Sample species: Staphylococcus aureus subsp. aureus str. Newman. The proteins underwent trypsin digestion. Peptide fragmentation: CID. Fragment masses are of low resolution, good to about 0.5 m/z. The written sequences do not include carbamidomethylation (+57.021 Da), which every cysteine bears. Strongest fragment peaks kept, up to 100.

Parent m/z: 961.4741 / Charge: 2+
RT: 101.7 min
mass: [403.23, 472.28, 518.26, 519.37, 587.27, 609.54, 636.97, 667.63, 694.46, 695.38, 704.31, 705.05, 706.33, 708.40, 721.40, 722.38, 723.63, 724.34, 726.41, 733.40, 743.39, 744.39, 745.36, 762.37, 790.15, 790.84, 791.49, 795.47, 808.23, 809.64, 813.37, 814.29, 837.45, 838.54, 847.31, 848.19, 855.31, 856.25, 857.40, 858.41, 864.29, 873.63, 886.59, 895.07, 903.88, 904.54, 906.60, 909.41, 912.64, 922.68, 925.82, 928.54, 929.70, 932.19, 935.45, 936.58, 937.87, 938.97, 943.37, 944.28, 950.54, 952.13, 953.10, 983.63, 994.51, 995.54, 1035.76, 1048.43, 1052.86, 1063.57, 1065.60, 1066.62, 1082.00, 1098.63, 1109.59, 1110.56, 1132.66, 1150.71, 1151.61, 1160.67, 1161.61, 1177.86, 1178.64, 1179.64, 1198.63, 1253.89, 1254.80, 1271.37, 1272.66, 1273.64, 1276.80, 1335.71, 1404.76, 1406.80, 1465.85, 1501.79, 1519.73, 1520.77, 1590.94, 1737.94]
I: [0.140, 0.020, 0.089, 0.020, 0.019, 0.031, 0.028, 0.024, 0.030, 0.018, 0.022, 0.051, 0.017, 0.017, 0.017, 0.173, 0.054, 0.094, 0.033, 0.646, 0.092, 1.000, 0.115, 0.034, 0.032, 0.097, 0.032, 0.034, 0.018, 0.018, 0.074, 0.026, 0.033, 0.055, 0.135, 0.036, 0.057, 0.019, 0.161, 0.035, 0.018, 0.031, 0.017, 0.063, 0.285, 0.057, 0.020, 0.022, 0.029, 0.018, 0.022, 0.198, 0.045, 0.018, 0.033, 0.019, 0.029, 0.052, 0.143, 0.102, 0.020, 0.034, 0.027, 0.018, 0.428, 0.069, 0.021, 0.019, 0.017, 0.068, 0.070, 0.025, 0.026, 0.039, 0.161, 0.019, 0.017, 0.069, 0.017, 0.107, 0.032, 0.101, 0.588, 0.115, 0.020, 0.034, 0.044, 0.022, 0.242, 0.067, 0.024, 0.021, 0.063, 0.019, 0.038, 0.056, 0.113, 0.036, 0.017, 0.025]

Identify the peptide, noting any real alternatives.
DILDGK(+8.01)YDHIPEDAFR(+10.01) (confident, 99%)

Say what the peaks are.
744.39 y(6) | 733.40 y(12) 2+ | 1178.64 b(10) | 994.51 y(8) | 903.88 y(15) 2+ | 1272.66 y(10) | 928.54 b(8) | 857.40 y(7) | 1109.59 y(9) | 403.23 y(3) | 847.31 y(14) 2+ | 1179.64 b(10) M+1 | 745.36 y(6) M+1 | 1519.73 b(13) | 1160.67 b(10)-H2O | 790.84 y(13) 2+ | 724.34 y(12)-H2O 2+ | 518.26 y(4) | 813.37 b(7) | 1065.60 b(9) | 995.54 y(8) M+1 | 1150.71 a(10) | 1273.64 y(10) M+1 | 1404.76 b(12) | 1501.79 b(13)-H2O | 705.05 y(11) 2+ | 929.70 b(8) M+1 | 1465.85 y(12) | 1520.77 b(13) M+1 | 858.41 y(7) M+1 | 795.47 b(7)-H2O | 726.41 y(6)-H2O | 636.97 y(10) 2+ | 814.29 b(7) M+1 | 1737.94 b(15) | 1066.62 b(9) M+1 | 519.37 y(4) M+1 | 1110.56 y(9) M+1

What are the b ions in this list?
b7, b8, b9, b10, b12, b13 and b15.